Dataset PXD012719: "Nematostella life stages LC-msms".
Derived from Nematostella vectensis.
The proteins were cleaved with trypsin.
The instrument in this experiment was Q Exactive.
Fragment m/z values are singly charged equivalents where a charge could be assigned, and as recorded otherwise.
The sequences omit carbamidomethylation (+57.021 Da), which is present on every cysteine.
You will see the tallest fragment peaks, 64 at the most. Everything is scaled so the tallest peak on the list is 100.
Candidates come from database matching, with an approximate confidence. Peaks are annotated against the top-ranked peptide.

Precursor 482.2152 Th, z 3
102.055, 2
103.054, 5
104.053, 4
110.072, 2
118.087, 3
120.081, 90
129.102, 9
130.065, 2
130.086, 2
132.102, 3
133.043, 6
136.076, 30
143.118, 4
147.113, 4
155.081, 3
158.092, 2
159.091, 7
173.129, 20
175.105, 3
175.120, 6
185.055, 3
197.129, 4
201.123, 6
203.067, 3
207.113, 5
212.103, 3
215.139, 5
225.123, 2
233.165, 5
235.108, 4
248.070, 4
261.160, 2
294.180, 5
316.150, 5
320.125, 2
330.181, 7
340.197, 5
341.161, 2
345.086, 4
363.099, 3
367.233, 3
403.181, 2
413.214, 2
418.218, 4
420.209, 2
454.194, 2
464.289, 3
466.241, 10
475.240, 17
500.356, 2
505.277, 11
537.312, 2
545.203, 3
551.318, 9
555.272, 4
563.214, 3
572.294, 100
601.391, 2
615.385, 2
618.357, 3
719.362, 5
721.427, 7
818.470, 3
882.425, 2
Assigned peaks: 175.120 y1 +R, 418.218 y3 +WG, 475.240 y4 +G, 572.294 y5 +P, 719.362 y6 +F, 882.425 y7 +Y, 201.123 b2 +SL, 316.150 b3 +D, 403.181 b4 +S, 563.214 b5 +C, 158.092 y1-NH3, 555.272 y5-NH3, 545.203 b5-H2O, 173.129 a2, 155.081 int. PG, 185.055 int. DS-H2O, 203.067 int. DS, 248.070 int. SC, 341.161 int. PGW, 345.086 int. DSC-H2O, 363.099 int. DSC, 120.081 imm(F), 133.043 imm(C(cam)), 136.076 imm(Y), 159.091 imm(W)
Top hit: SLDSCYFPGWGR, probability 0.99
Modifications: only the fixed ones
Precursor mass error: -0.3 ppm
Share of listed intensity explained: 68%
Bonds covered: 9 of 11
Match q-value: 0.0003
Residues the ladder does not order: S1-L2, W10-G11